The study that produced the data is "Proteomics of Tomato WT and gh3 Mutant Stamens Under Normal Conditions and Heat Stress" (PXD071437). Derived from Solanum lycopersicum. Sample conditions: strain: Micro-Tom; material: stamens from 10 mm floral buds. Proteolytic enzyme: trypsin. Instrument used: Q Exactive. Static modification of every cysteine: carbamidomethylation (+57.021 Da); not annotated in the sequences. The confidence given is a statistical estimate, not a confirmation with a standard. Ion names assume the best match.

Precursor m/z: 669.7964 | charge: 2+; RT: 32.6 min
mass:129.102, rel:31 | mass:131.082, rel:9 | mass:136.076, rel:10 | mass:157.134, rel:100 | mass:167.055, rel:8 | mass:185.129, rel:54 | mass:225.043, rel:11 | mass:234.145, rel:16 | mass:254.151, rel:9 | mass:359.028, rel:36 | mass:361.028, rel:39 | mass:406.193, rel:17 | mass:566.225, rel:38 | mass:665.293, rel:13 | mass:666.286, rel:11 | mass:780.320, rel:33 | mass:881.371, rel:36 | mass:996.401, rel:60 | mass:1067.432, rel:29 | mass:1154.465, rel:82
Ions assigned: 234.145 -> y2 +SK; 406.193 -> y4 +GD; 566.225 -> y5 +C; 665.293 -> y6 +V; 780.320 -> y7 +D; 881.371 -> y8 +T; 996.401 -> y9 +D; 1067.432 -> y10 +A; 1154.465 -> y11 +S; 185.129 -> b2 +AL; 129.102 -> y1-H2O; 254.151 -> b3-H2O; 157.134 -> a2
Candidate peptides: {"ALSADTDVCGDSK": "very high, 99%"}
Modifications: only the fixed ones
Monoisotopic mass: 1337.5769 Da
Share of listed intensity explained: 81%
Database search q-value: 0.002
Protein: Acyl carrier protein (A0A3Q7GT96)
Location: 141-153
Protein's organism: Solanum lycopersicum
Measured neutral mass: 1337.578 Da
Residues the ladder does not order: A1-L2, G10-D11, S12-K13